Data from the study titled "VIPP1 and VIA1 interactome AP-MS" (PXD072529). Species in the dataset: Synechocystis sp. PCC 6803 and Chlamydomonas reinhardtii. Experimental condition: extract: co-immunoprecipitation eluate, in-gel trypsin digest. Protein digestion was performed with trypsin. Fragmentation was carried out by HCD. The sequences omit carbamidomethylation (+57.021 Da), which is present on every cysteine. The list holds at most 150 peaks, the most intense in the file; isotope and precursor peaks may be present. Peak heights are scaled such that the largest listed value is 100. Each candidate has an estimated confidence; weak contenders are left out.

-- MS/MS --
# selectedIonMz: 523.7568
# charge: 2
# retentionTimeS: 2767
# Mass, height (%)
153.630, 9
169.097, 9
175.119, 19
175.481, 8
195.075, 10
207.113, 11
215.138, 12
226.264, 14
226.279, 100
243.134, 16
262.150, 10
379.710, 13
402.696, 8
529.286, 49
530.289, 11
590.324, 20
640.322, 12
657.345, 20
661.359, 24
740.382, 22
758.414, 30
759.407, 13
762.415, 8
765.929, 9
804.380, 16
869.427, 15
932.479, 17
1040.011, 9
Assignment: IEM[Oxidation]QPWAR
Posterior probability: 99%
PTMs: oxidation on M3
Molecular formula: C46H71N13O13S
Calculated mass: 1045.5015 Da
Matched intensity: 39%
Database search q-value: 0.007
Protein's organism: Chlamydomonas reinhardtii
Fragment assignments: 175.12: y1; 215.14: a2; 243.13: b2; 402.70: y6++; 529.29: y4; 530.29: y4 isotope; 640.32: y5-NH3; 657.35: y5; 740.38: y6-CH4SO; 804.38: y6; 869.43: y7-CH4SO